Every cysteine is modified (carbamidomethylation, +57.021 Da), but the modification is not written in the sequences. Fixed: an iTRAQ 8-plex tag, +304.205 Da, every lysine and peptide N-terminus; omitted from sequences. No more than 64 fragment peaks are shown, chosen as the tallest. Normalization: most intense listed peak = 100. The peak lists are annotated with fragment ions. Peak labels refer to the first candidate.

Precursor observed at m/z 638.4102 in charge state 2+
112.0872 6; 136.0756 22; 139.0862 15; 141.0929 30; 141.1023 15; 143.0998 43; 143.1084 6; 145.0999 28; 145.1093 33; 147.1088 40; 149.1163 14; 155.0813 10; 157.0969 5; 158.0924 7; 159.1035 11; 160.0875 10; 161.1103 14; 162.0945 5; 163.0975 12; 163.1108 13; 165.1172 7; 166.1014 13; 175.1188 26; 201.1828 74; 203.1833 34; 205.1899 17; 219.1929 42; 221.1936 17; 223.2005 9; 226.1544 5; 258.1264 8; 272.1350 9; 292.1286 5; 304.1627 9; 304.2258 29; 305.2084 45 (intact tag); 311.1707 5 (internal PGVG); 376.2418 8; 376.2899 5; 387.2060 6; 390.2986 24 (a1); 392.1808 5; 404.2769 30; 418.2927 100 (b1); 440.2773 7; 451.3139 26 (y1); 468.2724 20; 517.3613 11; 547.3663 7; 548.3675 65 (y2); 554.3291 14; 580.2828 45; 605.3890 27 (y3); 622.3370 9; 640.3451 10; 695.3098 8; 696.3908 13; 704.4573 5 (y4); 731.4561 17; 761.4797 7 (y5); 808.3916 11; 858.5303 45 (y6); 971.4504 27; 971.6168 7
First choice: LPGVGPK [confident]
Molecular formula: C45[13C]14H102N14[15N]2O14; Error: -8.9 ppm; Share of listed intensity explained: 28%; Source protein: Recombination protein RecR (recR, B0JUQ3); Organism: Microcystis aeruginosa

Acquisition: Sample: Microcystis aeruginosa. Sample conditions: strain: FACHB-905; material: cells; medium: BG-11 with varied phosphorus; time: 7 days; mixed conditions: phosphorus 5.4 mg/L (2 replicates), 0.054 mg/L (3 replicates), 0 mg/L (3 replicates); fraction: SCX fraction 7. Digested with trypsin. These are HCD spectra acquired on Q Exactive HF.